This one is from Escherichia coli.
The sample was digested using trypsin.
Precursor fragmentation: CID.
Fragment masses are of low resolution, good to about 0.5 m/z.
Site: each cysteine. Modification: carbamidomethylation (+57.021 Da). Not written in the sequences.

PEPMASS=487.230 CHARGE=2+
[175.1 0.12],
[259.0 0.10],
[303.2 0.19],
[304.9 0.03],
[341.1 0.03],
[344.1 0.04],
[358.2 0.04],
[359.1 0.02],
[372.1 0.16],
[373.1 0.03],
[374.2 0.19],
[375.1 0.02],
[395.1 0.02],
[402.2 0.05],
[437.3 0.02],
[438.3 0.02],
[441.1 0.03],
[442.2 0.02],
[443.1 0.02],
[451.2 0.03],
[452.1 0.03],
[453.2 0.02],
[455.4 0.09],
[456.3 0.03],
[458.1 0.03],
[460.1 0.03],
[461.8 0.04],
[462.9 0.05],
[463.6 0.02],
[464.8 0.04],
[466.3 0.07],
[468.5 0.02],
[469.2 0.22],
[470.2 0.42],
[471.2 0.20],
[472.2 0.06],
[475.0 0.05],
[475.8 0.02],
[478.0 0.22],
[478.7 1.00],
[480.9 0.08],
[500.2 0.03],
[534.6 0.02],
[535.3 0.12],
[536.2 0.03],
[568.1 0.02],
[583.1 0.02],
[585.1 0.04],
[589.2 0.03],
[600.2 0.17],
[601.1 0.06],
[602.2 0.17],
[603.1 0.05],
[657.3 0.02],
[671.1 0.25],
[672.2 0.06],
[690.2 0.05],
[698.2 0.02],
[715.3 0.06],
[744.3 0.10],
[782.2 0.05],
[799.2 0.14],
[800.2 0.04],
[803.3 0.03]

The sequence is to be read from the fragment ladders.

The precursor has m/z 487.230 and charge 2+, which gives a neutral mass of 972.445 Da.

Beginning at water plus a proton (19.018), read the y ions from the C-terminus:
y1 175.1: +156.1 = R
y2 303.2: +128.1 = K/Q
y3 374.2: +71.0 = A
y5 602.2: +228.0 = possibly D + L/I, or E + V, or M + P, or N + N (order not shown)
y6 715.3: +113.1 = L/I
MH+ minus the last y ion: 258.2 = maybe E + E

b ions, from the N-terminus, starting at a proton (1.007):
b2 259.0: +258.0 = maybe E + E
b3 372.1: +113.1 = L/I
b5 600.2: +228.1 = possibly D + L/I, or E + V, or M + P, or N + N (order not shown)
b6 671.1: +70.9 = A
b7 799.2: +128.1 = K/Q
What remains between the final b ion and the whole peptide (MH+, less water)? 156.2 = R

So far the sequence reads [258.0]L[228.1]A(K/Q)R, with masses in place of the unread parts. L stands for leucine or isoleucine, which have the same mass.

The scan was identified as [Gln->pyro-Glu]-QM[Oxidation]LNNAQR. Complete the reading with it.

The gap of 258.0 is [Gln->pyro-Glu]-QM[Oxidation], calculated 258.067.
The gap of 228.1 is NN, calculated 228.086.
Its calculated mass is 972.445 Da, and the precursor gives 972.445.

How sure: 0.95
Fragment annotation:
175.1  y(1)
259.0  b(2)
303.2  y(2)
344.1  a(3)
372.1  b(3)
373.1  b(3)+i
374.2  y(3)
375.1  y(3)+i
458.1  a(4)
470.2  y(4)-H2O
478.0  p-H2O^2
583.1  b(5)-NH3
600.2  b(5)
601.1  b(5)+i
602.2  y(5)
603.1  y(5)+i
671.1  b(6)
672.2  b(6)+i
698.2  y(6)-NH3
715.3  y(6)
782.2  b(7)-NH3
799.2  b(7)
800.2  b(7)+i